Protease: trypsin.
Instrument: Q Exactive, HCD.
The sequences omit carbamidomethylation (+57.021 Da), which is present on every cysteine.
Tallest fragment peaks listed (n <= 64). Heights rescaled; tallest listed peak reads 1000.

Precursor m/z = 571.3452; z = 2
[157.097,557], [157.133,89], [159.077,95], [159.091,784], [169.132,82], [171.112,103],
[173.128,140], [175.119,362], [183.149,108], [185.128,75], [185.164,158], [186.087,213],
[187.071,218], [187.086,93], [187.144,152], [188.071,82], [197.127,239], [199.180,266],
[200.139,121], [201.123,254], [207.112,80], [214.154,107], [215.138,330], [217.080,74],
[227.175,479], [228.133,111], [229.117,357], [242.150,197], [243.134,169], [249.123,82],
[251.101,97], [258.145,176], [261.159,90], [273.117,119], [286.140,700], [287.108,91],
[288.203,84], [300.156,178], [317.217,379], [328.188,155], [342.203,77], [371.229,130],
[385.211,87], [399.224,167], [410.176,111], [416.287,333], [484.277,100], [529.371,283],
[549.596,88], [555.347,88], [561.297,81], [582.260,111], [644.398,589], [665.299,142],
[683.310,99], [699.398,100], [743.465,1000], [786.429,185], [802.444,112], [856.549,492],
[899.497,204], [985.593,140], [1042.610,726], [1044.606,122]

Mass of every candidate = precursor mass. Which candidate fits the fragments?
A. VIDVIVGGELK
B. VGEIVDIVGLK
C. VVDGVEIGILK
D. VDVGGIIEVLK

Best fit: B

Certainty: 99%
Ions assigned: 157.10 is b(2); 159.08 is int(GE-CO); 171.11 is int(GL); 187.07 is int(GE); 201.12 is int(DI-CO); 215.14 is int(EI-CO); 229.12 is int(DI); 243.13 is int(EI); 258.15 is a(3); 286.14 is b(3); 300.16 is int(GEI); 317.22 is y(3); 328.19 is int(IVD); 342.20 is int(EIV); 371.23 is a(4); 385.21 is int(DIVG); 399.22 is b(4); 416.29 is y(4); 529.37 is y(5); 644.40 is y(6); 743.47 is y(7); 856.55 is y(8); 985.59 is y(9); 1042.61 is y(10)